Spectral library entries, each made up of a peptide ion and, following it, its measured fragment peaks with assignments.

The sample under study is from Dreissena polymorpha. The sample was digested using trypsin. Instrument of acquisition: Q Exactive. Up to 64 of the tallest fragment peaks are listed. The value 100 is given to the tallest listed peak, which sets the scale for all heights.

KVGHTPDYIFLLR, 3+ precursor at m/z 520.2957
110.072 16 immonium H
120.081 33 immonium F
129.102 38
130.086 5
136.076 41 immonium Y
143.118 6
147.112 8
149.045 5
158.092 5 y1-NH3
167.056 12
175.119 38 y1
183.149 7
185.092 6 internal PD-CO
195.088 15 internal GH
199.181 58 internal LL-CO
213.086 15 internal PD
227.176 25 internal LL
233.165 13 internal IF-CO
239.114 5 internal HT
249.159 7
258.143 5
261.159 13 internal IF
271.176 10 y2-NH3
275.170 5
288.203 12 y2
296.136 10 internal GHT
298.213 6
299.061 28
300.062 36
301.061 6
344.975 5
345.977 8
350.673 6
359.189 6 b7-H2O 2+
359.678 7 b7-NH3 2+
360.029 7
368.193 8 b7 2+
376.148 8 internal PDY
395.201 5 internal VGHT
401.287 28 y3
416.038 8
422.251 7 b4
427.217 6
435.727 6
505.290 10 b5-H2O
531.325 7 y4-NH3
548.356 100 y4
551.279 6
661.438 24 y5
699.319 8
701.459 11
735.381 6 b7
747.403 7
748.409 13
811.402 8
812.403 18
814.544 18
824.502 22 y6
825.517 8
853.423 6
880.436 8 b8-H2O
898.446 12 b8
939.535 17 y7
1036.582 24 y8
Match confidence: 99%

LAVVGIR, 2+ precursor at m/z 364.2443
55.055 1
56.050 3
57.071 1
60.056 2
61.011 1
69.070 1
70.066 8
72.081 30 immonium V
84.045 4
84.081 6
86.097 100 immonium L/I
102.055 2
104.053 6
110.071 4
112.087 2 immonium R-NH3
115.086 1
120.081 24
129.102 5
130.065 2
136.075 16
143.118 9 internal AV-CO
147.113 2
149.023 2
157.133 30 a2
158.092 5 y1-NH3
159.092 4
171.113 4 internal AV
171.149 9 internal VV-CO
175.119 30 y1
185.128 30 b2
185.164 2
187.108 3
199.143 3 internal VV
214.804 3
214.825 1
231.112 6
239.176 1
249.122 1
256.166 1 internal VVG
271.177 4 y2-NH3
284.195 2 b3
288.203 16 y2
304.160 1
310.185 1
324.692 1
328.198 8 y3-NH3
345.223 18 y3
401.288 1
409.219 2
426.282 2 y4-H2O
427.265 4 y4-NH3
432.254 2
444.292 26 y4
451.266 5
454.277 1
522.302 1
543.360 32 y5
614.399 14 y6
Match confidence: 99%